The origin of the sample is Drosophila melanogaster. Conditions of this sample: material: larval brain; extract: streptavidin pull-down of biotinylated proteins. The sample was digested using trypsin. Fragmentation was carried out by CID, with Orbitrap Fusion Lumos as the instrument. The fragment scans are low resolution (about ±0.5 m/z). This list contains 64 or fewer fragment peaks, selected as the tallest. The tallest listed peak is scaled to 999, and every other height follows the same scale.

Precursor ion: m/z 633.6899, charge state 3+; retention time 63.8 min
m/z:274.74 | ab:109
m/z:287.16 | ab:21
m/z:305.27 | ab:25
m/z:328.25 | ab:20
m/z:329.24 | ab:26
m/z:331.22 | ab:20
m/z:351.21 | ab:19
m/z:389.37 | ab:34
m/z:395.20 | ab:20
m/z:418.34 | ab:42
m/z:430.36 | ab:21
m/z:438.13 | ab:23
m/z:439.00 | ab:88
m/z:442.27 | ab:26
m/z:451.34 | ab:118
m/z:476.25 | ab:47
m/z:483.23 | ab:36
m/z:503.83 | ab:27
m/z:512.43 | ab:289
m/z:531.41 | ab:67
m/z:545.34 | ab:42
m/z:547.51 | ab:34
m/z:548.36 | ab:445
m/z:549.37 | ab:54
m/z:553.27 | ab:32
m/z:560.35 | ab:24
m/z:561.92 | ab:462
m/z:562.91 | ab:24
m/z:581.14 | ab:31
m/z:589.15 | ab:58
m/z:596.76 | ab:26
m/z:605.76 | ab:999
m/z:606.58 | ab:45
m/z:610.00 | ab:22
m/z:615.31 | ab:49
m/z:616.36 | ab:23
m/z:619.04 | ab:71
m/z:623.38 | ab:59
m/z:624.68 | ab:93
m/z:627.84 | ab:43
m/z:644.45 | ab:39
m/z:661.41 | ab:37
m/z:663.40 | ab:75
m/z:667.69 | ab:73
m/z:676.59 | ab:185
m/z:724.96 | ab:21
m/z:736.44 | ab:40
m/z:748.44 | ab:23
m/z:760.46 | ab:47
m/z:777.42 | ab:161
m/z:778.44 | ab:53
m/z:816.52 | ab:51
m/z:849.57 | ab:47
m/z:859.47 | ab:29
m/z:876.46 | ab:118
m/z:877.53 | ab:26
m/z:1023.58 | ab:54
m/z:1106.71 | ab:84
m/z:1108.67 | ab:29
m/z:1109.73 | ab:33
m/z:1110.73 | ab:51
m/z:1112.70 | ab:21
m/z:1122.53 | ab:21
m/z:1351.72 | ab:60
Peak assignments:
451.34,y1 +K[TMTpro]
548.36,y2 +P
663.40,y3 +D
777.42,y4 +N
661.41,b3 +[TMTpro]-ENL
748.44,b4 +S
1122.53,b7 +QFV
561.92,b7++
760.46,y4-NH3
644.45,b3-NH3
274.74,y2++ or b2++
439.00,y5++ or b5++
512.43,y6++ or b6++
676.59,y9++ or b9++
876.46,b5 or y5
549.37,y2 M+1
778.44,y4 M+1
Best match: [TMTpro]-ENLSQFVNDPK[TMTpro]
How sure: 0.99
Could also be: n/a
Monoisotopic mass: 1898.0395 Da
Precursor error: +4.4 ppm
Intensity explained: 46%
Backbone bonds with an ion: 6 of 10
Stretches of unproven order: E1-L3, Q5-V7